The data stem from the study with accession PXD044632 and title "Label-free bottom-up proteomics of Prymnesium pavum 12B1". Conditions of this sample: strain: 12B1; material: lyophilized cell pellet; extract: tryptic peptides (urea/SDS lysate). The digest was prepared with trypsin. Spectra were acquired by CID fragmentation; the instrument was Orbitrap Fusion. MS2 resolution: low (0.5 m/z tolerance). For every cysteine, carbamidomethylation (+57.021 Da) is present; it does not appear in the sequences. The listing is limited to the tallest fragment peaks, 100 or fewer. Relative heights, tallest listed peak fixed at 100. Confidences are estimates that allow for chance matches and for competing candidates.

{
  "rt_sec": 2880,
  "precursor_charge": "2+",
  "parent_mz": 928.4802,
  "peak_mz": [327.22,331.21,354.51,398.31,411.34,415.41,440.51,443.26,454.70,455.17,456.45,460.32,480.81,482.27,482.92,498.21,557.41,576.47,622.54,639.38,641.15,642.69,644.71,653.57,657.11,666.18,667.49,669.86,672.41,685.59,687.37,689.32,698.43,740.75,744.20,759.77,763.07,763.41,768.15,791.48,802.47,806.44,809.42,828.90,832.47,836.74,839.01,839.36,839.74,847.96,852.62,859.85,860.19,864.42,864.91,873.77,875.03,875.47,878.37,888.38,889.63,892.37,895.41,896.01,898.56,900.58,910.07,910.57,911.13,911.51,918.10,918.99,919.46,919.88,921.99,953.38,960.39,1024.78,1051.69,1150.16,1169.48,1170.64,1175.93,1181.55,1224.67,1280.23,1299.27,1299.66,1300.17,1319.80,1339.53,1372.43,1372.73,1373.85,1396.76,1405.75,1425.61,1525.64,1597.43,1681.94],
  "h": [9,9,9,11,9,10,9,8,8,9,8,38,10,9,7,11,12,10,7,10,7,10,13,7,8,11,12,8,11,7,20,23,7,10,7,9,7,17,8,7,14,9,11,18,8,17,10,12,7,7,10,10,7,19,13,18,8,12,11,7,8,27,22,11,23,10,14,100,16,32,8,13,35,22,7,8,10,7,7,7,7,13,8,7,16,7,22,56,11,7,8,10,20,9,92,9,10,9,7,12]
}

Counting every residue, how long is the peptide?
Residues: 18.

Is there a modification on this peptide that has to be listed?
Modifications to report: none.

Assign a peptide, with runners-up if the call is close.
* ILSSRPNQASLGGDEVGR [almost certain]

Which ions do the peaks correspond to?
mz,ion
331.21,y3
443.26,y4-NH3
460.32,y4
480.81,y10++
557.41,b5
689.32,y7
802.47,y8
919.46,prec-H2O++
960.39,y10
1224.67,b12
1299.66,y13
1396.76,b14
1681.94,b17

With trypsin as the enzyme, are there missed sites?
Missed cleavages: none.

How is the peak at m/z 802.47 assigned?
The m/z 802.47 peak is y8, meaning the last 8 residues (LGGDEVGR), charge 1+.

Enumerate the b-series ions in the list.
b5, b12, b14 and b17.

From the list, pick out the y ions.
y3, y4, y7, y8, y10 and y13.